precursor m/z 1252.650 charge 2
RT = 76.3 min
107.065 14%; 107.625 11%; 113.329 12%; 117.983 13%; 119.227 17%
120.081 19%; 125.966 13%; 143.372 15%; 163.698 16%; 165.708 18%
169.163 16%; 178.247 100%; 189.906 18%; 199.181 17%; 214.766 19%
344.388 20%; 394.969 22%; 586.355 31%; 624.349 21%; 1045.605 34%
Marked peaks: 586.355 -> y6, 1045.605 -> y11, 120.081 -> imm F
ID: DSGFSIFYMAINIGALFAPTAAVK
Estimated confidence: uncertain, 60%
Measured neutral mass: 2503.285 Da

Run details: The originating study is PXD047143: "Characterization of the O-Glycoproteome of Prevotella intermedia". Biological source: Prevotella intermedia ATCC 25611 = DSM 20706. Conditions of this sample: strain: ATCC 25611. Digestion enzyme: trypsin. Instrument for these spectra: Orbitrap Fusion Lumos.